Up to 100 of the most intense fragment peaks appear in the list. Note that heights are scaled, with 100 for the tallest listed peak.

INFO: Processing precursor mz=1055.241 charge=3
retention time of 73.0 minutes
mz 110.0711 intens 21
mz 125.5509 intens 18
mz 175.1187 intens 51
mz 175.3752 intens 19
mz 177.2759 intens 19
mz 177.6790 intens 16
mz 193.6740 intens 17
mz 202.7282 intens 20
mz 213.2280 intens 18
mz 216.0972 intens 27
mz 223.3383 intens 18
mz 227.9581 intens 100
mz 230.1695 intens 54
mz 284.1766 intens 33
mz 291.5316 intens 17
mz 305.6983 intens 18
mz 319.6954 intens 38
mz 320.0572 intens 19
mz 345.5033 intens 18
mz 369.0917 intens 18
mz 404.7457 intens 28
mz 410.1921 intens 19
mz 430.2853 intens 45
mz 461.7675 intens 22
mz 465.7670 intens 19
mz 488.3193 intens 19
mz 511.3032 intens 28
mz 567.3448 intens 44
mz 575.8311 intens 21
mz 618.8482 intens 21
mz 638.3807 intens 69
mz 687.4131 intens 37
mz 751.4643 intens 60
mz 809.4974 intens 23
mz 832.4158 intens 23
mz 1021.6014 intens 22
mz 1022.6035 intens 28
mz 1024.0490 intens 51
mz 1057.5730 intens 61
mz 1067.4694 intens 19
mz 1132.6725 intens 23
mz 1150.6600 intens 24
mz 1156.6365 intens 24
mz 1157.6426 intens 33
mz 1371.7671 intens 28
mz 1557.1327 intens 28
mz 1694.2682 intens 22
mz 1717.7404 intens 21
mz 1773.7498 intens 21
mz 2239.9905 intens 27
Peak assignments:
175.1187	y1
488.3193	y4
687.4131	y6
1057.5730	y9
1156.6365	y10
430.2853	b2
567.3448	b3
284.1766	b3(2+)
638.3807	b4
319.6954	b4(2+)
751.4643	b5
404.7457	b6(2+)
461.7675	b7(2+)
1021.6014	b8
511.3032	b8(2+)
618.8482	b10(2+)
832.4158	b14-NH3(2+)
216.0972	int QS
110.0711	imm. H
230.1695	intact tag
1022.6035	b8 iso1
1157.6426	y10 iso1
Best match: [TMT6plex]-LSHAIGNVQSQNSDLTLVNQQAQSLIR
Match confidence: 99%
Modifications: a TMT 6/10/11-plex tag on the N-terminus
Calculated monoisotopic mass: 3162.6948 Da
Cleavages seen: 13 of 26
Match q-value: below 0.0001
Species: Drosophila melanogaster
Measured neutral mass: 3162.701 Da
Order not shown by the fragments: L1-S2, Q9-S10, Q11-L17, N19-Q21, A22-Q23, S24-I26

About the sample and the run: Organism of origin: Drosophila melanogaster. Sample conditions: material: embryos; time: 18-24 h after egg laying; extract: anti-HA immunoprecipitation; mixed conditions: BRWD3-HA IP and Oregon-R control IP, 3 replicates each. Peptides were generated by digestion with trypsin. Instrument = Orbitrap Fusion; fragmentation = HCD.